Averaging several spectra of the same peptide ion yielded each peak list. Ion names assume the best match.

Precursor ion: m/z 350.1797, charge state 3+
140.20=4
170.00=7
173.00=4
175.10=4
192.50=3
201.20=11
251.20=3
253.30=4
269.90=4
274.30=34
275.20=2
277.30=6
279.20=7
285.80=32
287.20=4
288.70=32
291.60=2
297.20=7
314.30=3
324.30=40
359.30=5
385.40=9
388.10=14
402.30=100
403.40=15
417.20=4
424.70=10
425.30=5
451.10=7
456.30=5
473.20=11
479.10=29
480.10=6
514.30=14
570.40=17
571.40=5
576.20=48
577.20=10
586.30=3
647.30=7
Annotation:
402.30 y(3)
576.20 b(5)
324.30 b(6)++
274.30 y(2)
288.70 b(5)++
285.80 y(5)++
479.10 b(4)
570.40 y(5)
403.40 y(3) isotope
388.10 b(7)++
473.20 y(4)
201.20 b(2)
577.20 b(5) isotope
424.70 y(7)++
647.30 b(6)
480.10 b(4) isotope
359.30 y(6)++
571.40 y(5) isotope
175.10 y(1)
Sequence: AEMFPAQVR
Probability: 0.99
Modifications: none | Chemical formula: C46H73N13O13S | Theoretical neutral mass: 1047.5172 Da | Backbone bonds with an ion: 7 of 8 | Organism: Escherichia coli | Order not fixed by the main ion series: A1-E2

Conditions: The sample material stems from Escherichia coli. Fragment ions were generated by CID. MS2 resolution: low (0.5 m/z tolerance).